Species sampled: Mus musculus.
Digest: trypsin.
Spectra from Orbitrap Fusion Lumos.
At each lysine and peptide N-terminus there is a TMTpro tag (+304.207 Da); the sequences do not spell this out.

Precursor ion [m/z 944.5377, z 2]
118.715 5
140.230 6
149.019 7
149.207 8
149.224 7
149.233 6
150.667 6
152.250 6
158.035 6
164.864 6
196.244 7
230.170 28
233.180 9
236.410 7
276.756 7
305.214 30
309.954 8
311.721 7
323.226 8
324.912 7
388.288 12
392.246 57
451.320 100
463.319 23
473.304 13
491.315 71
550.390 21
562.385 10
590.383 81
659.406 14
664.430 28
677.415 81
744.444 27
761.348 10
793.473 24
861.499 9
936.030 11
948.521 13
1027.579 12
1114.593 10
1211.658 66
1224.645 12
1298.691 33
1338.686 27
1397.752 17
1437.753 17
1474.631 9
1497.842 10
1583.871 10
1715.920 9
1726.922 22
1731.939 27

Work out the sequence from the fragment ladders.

At charge 2+, a precursor m/z of 944.5377 gives a neutral mass of 1887.061 Da.

Series: y; read from: C-terminus; start: water plus a proton (19.018):
y1 451.320: +432.302 = K(+304.21)
y2 550.390: +99.070 = V
y3 664.430: +114.040 = N
y4 793.473: +129.043 = E
y6 1027.579: +234.106 = a gap that may be A + Y, or F + S, or H + P (this step gives no order)
y8 1211.658: +184.079 = a gap that may be P + S (this step gives no order)
y9 1298.691: +87.033 = S
y10 1397.752: +99.061 = V
Step from the final y ion to the whole peptide (MH+): 490.32 = a gap that may be S + V, after taking off the terminal +304.21 (this step gives no order)

b ions: N-terminus first, starting mass one proton (1.007):
b1 392.246: +391.239 = S with the terminal +304.21
b2 491.315: +99.069 = V
b3 590.383: +99.068 = V
b4 677.415: +87.032 = S
b6 861.499: +184.084 = a gap that may be P + S (this step gives no order)
b ion 1224.645: +363.146 = a gap (residues unknown)
b ion 1338.686: +114.041 = N
b ion 1437.753: +99.067 = V
How far from the last b ion to MH+ minus water? 432.30 = K(+304.21)

The steps fix SVVS<184.084><234.106>ENVK, where a mass stands for residues that they leave open.

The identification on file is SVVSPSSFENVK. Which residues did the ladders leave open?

184.084: PS, 184.085 by calculation
234.106: SF, 234.100 by calculation
Its calculated mass is 1887.060 Da, and the precursor gives 1887.061.

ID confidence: near certain
Ion assignments: 451.320 (y1) | 550.390 (y2) | 664.430 (y3) | 793.473 (y4) | 1027.579 (y6) | 1211.658 (y8) | 1298.691 (y9) | 1397.752 (y10) | 392.246 (b1) | 491.315 (b2) | 590.383 (b3) | 677.415 (b4) | 861.499 (b6) | 1224.645 (b9) | 1338.686 (b10) | 1437.753 (b11) | 473.304 (b2-H2O) | 659.406 (b4-H2O) | 463.319 (a2) | 562.385 (a3) | 936.030 (precursor-NH3 2+) | 305.214 (whole tag)